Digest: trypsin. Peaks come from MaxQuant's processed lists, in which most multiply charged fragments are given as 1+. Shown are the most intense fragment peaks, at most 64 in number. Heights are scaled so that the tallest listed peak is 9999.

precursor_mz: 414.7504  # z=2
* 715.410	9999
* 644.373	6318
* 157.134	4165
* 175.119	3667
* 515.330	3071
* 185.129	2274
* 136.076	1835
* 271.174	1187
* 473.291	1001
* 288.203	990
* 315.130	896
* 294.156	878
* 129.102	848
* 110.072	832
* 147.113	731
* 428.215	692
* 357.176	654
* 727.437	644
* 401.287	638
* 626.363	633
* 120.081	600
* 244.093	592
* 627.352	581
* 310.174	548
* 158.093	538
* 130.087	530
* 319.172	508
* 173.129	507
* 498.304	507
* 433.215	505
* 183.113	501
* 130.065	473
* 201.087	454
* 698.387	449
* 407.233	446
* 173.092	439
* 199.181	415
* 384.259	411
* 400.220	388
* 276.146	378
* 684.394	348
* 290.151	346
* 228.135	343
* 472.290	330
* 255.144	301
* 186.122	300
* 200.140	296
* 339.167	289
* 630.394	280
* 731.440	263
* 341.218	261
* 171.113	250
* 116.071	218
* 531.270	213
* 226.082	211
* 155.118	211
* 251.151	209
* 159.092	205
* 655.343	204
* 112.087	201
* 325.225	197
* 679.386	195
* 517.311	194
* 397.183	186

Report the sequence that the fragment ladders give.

The precursor ion (m/z 414.7504, charge 2+) has a neutral mass of 827.486 Da.

y ladder, read from the C-terminal end, beginning with water plus a proton (19.018):
y1 175.119: +156.101 = R
y2 288.203: +113.084 = L/I
y3 401.287: +113.084 = L/I
y4 515.330: +114.043 = N
y5 644.373: +129.043 = E
y6 715.410: +71.037 = A
MH+ exceeds the last y ion by 113.08, corresponding to L/I

For the b series, read from the N-terminus and start from a proton (1.007):
b2 185.129: +184.122 = a gap, perhaps A + L/I
b4 428.215: +243.086 = a gap, perhaps D + Q, or E + N, or G + W
Last b -> MH+ - H2O (whole peptide): 382.27 = residues not identified by this step

Result: IAENLIR, 827.487 Da (calculated). The masses do not tell L from I, so that choice is not read from the ladders.

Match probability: 99%
Fragment annotation:
mz,ion
175.119,y1
288.203,y2
401.287,y3
515.330,y4
644.373,y5
715.410,y6
185.129,b2
428.215,b4
158.093,y1-NH3
271.174,y2-NH3
384.259,y3-NH3
498.304,y4-NH3
626.363,y5-H2O
627.352,y5-NH3
698.387,y6-NH3
157.134,a2
400.220,a4
173.092,int. AE-CO
200.140,int. NL-CO
201.087,int. AE
226.082,int. EN-H2O
228.135,int. NL
244.093,int. EN
315.130,int. AEN
339.167,int. ENL-H2O
341.218,int. NLI
357.176,int. ENL
112.087,imm R-NH3